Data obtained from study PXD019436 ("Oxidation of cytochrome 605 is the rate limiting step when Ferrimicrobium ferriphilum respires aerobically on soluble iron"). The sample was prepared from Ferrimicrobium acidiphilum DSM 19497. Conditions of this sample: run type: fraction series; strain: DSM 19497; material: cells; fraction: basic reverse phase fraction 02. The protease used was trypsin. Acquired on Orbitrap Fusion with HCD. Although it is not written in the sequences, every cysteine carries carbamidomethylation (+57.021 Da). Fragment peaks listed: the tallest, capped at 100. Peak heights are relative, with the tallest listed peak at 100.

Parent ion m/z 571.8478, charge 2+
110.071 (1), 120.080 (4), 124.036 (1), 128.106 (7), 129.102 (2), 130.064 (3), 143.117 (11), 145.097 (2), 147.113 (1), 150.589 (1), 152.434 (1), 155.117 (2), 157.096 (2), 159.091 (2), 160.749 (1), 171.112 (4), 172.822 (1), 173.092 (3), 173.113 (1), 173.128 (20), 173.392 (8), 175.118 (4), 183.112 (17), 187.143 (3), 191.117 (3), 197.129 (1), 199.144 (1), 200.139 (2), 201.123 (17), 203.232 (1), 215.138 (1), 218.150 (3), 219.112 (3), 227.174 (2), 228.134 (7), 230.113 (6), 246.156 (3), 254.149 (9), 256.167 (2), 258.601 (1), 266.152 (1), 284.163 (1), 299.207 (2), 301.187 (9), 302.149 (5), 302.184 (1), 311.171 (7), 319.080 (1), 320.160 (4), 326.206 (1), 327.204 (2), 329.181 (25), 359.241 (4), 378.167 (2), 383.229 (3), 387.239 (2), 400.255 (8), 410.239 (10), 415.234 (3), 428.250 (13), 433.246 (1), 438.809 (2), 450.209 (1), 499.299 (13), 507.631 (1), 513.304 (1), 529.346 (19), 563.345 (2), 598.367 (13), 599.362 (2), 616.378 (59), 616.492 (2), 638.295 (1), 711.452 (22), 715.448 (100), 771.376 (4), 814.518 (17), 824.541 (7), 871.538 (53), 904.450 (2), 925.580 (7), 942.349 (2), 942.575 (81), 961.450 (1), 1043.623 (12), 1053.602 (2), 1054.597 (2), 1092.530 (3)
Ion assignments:
175.118 y1
246.156 y2
359.241 y3
529.346 y5
616.378 y6
715.448 y7
814.518 y8
871.538 y9
942.575 y10
1043.623 y11
201.123 b2
329.181 b4
428.250 b5
598.367 y6-H2O
513.304 y11-H2O²⁺
183.112 b2-H2O
254.149 b3-H2O
311.171 b4-H2O
410.239 b5-H2O
173.128 a2
301.187 a4
400.255 a5
129.102 int(GV-CO)
143.117 int(GL-CO)
145.097 int(TA-CO)
157.096 int(GV)
171.112 int(GL)
173.092 int(TA)
199.144 int(VV)
227.174 int(LL)
228.134 int(AGV)
230.113 int(TAG)
256.167 int(GVV)
327.204 int(AGVV)
First choice: VTAGVVSGLLAR
Est. probability: 99%
Not ruled out: none in contention
Modified residues: none; Theoretical neutral mass: 1141.6819 Da; Error: -0.8 ppm; Explained intensity: 77%; From protein: D-inositol-3-phosphate glycosyltransferase (mshA1, A0A0D8FY57); Measured neutral mass: 1141.681 Da